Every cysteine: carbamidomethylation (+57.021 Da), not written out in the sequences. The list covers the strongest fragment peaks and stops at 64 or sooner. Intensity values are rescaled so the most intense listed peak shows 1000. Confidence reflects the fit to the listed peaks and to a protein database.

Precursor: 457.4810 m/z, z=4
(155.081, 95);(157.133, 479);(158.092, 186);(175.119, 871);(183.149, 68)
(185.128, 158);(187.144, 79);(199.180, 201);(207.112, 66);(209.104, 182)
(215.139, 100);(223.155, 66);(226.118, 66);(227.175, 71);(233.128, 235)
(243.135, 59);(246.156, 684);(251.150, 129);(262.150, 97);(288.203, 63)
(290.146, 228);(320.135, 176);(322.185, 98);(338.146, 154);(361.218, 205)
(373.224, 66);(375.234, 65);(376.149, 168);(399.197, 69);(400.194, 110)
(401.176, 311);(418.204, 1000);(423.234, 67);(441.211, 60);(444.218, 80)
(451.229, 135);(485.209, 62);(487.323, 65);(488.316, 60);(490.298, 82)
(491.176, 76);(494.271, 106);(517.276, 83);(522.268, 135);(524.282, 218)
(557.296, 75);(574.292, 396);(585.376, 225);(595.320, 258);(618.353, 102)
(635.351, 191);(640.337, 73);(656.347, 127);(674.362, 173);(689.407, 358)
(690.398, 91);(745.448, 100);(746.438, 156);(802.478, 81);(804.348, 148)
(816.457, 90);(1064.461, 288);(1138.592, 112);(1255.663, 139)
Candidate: ALEAHLKPYDDGVQDR (98%)
Formula: C79H123N23O27; Theoretical neutral mass: 1825.8959 Da; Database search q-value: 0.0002; Observed mass: 1825.895 Da
Identified fragments:
ion	m/z
a2	157.133
y1-NH3	158.092
y1	175.119
b2	185.128
internal AH	209.104
internal LE-CO	215.139
internal HL-CO	223.155
internal LE	243.135
internal HL	251.150
y2	290.146
internal EAH-H2O	320.135
internal AHL	322.185
internal EAH	338.146
b7-H2O^2	373.224
internal PYD	376.149
y3-H2O	400.194
y3-NH3	401.176
y3	418.204
internal LEAH	451.229
internal PYDD	491.176
a5	494.271
y4	517.276
b5	522.268
y5	574.292
b6	635.351
y7	804.348
y9	1064.461
b10	1138.592

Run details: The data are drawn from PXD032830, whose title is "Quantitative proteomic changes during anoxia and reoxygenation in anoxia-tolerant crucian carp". The sample: organism: Carassius carassius. The digestion used trypsin. The mass spectrometer used for acquisition was Q Exactive.